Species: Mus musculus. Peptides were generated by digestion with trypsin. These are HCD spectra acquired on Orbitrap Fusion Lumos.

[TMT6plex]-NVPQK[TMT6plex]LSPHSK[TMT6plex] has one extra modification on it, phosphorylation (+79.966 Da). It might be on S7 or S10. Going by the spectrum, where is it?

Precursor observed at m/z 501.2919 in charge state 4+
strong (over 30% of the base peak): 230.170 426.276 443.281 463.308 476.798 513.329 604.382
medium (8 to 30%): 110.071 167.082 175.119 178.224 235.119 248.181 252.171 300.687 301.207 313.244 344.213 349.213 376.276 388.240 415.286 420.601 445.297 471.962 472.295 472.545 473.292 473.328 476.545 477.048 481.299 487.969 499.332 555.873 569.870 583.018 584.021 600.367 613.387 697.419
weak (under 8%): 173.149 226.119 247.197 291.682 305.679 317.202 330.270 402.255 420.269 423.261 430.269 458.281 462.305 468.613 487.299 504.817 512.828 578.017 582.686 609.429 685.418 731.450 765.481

The modification lies on S7, hence [TMT6plex]-NVPQK[TMT6plex]LS[Phospho]PHSK[TMT6plex]. Take y_3^2 at 300.687, y_2 at 463.308 and y_3 at 600.367: this evidence fits S7 and not S10.

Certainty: confident, 99%
Peak identities:
- 376.276: y_1 +K[TMT6plex]
- 463.308: y_2 +S
- 600.367: y_3 +H
- 300.687: y_3^2
- 697.419: y_4 +P
- 349.213: y_4^2
- 344.213: b_1 +[TMT6plex]-N
- 443.281: b_2 +V
- 513.329: b_5^2 +PQK[TMT6plex]
- 569.870: b_6^2 +L
- 445.297: y_2-18
- 291.682: y_3-18^2
- 731.450: y_9-98^2
- 504.817: b_5-17^2
- 604.382: b_7-98^2
- 415.286: a_2
- 476.798: p-98^4
- 226.119: int(PQ)
- 235.119: int(PH)
- 110.071: Imm-H
- 230.170: intact tag
- 477.048: p-98^4 isotope